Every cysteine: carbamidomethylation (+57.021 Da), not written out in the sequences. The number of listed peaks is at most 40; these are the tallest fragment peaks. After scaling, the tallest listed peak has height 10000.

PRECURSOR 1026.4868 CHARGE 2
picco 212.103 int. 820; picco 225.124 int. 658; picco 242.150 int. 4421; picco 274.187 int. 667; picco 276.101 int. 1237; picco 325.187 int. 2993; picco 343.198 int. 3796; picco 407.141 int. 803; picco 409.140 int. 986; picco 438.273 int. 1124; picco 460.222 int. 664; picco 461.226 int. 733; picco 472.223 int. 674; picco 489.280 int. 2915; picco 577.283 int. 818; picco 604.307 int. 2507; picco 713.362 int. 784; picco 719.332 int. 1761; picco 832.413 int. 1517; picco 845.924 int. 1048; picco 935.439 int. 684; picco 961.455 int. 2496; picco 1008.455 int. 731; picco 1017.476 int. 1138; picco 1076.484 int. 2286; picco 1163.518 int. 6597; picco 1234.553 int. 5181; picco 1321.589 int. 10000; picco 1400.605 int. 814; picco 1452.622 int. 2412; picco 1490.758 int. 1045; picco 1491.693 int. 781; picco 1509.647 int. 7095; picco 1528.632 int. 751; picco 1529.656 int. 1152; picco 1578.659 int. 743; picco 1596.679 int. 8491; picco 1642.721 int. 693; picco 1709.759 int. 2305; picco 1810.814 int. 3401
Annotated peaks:
mz,ion
225.124,b2-17
242.150,b2
274.187,y2
276.101,internal-SGM
325.187,b3-18
343.198,b3
438.273,b4-18
489.280,y4
604.307,y5
713.362,b7-18
719.332,y6
832.413,y7
961.455,y8
1017.476,precursor-18^2
1076.484,y9
1163.518,y10
1234.553,y11
1321.589,y12
1452.622,y13
1509.647,y14
1578.659,y15-18
1596.679,y15
1709.759,y16
1810.814,y17
Leading candidate: LQTLSGMSASDELDDSQVR (secure)
Modifications: none
Calculated monoisotopic mass: 2050.9477 Da
Precursor mass error: +5.5 ppm
Explained intensity: 85%
From protein: Vacuolar protein sorting-associated protein 28 homolog (VPS28, Q9UK41)
Position in protein: 184-202
Protein's organism: Homo sapiens
Precursor neutral mass: 2050.959 Da
Residues whose order the peaks leave open: L1-Q2, S16-Q17, V18-R19

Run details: Sample: Homo sapiens. Recorded for this sample: run type: fraction series; material: cell lysate tryptic digest; method: 2D SCX-RP UHPLC-MS/MS, short gradients; fraction: SCX 5 mM salt step. The fragments were produced by HCD.